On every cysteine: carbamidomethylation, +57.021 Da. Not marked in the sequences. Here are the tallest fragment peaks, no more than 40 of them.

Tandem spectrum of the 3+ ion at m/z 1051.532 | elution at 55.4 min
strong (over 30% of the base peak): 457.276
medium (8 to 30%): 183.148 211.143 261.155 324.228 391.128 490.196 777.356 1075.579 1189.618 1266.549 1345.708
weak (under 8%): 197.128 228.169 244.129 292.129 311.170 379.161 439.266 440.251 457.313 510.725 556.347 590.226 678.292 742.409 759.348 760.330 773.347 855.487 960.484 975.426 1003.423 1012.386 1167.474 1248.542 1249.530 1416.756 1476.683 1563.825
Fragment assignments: 261.155 y(2), 457.276 y(4), 556.347 y(5), 742.409 y(7), 855.487 y(8), 1075.579 y(10), 1189.618 y(11), 1345.708 y(13), 1416.756 y(14), 1563.825 y(15), 292.129 b(2), 379.161 b(3), 678.292 b(6), 777.356 b(7), 1167.474 b(10), 1266.549 b(11), 1476.683 b(13), 244.129 y(2)-NH3, 439.266 y(4)-H2O, 440.251 y(4)-NH3, 590.226 b(5)-NH3, 759.348 b(7)-H2O, 760.330 b(7)-NH3, 1003.423 b(9)-NH3, 1248.542 b(11)-H2O, 1249.530 b(11)-NH3, 183.148 internal-PL-CO, 197.128 internal-VP, 211.143 internal-PL, 311.170 internal-PVN, 324.228 internal-PLI, 391.128 internal-NEM[Oxidation], 490.196 internal-VNEM[Oxidation]
Candidate sequences:
  QYSPMAVNEM[Oxidation]VPLIFAGVNGYLDAVPVNK, 99%
Modifications: oxidation on M10; Protein: ATP synthase subunit alpha (CTHT_0073120, G0SHR7); Protein's organism: Chaetomium thermophilum; Order not shown by the fragments: Q1-Y2, P4-A6, N8-M10, P12-L13, G17-V18, G20-Y21, D23-A24, P26-V27, N28-K29

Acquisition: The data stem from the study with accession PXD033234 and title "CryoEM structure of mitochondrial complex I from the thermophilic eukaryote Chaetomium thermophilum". organism=Thermochaetoides thermophila. Conditions of this sample: material: purified mitochondrial complex I. The protease used was trypsin. Acquired on Orbitrap Fusion Lumos with HCD.